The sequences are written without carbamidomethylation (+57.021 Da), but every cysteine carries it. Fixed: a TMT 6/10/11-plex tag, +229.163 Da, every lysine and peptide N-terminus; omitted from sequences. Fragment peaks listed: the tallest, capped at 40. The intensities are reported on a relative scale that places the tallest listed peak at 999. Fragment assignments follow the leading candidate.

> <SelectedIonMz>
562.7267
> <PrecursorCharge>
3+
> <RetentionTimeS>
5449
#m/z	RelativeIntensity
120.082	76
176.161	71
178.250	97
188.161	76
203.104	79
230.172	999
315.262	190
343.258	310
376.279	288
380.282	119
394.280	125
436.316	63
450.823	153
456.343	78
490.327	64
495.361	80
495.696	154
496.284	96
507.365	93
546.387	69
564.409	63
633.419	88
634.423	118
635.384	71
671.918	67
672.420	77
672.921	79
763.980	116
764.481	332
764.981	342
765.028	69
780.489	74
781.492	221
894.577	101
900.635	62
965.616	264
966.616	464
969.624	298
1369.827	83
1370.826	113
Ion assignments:
* 203.104 = y2
* 394.280 = b3(2+)
* 900.635 = b4
* 450.823 = b4(2+)
* 507.365 = b5(2+)
* 230.172 = intact tag
Match: KSLLILKPS (65%)

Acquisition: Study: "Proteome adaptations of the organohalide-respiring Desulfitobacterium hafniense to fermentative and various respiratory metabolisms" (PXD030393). The sample was obtained from Desulfitobacterium hafniense DCB-2. Experimental condition: strain: DCB-2; material: cells; extract: OFF-Gel peptide fraction; fraction: 12. The sample was digested using trypsin. Acquired on Orbitrap Fusion Lumos with HCD.